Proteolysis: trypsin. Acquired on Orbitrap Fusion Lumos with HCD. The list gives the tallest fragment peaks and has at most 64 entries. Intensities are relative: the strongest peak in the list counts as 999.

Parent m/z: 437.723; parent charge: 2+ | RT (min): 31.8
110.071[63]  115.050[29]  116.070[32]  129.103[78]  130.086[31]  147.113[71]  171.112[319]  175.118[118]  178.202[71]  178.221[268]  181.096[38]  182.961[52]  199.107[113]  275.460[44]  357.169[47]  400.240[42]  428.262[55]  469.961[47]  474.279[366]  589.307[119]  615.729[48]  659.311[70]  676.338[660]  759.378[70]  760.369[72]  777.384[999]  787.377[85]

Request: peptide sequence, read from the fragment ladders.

Precursor at m/z 437.723 and 2+, hence neutral mass 873.431 Da.

With water plus a proton (19.018) as the starting point, the y ladder from the C-terminus reads:
y1 175.118: +156.100 = R
y3 474.279: +299.161 = a gap, perhaps L/I + W
y4 589.307: +115.028 = D
y5 676.338: +87.031 = S
y6 777.384: +101.046 = T
From the last y ion up to MH+: 97.05 = P

Result: PTSD[299.161 Da]R, incomplete where a mass is shown.

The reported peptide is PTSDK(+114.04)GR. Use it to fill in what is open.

299.161 Da is K(+114.04)G, whose residues add up to 299.159.
The whole peptide comes to 873.430 Da, against 873.431 measured.

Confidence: confident
Peak annotations: 171.112 is a2; 175.118 is y1; 181.096 is b2-H2O; 199.107 is b2; 474.279 is y3; 589.307 is y4; 659.311 is y5-NH3; 676.338 is y5; 759.378 is y6-H2O; 777.384 is y6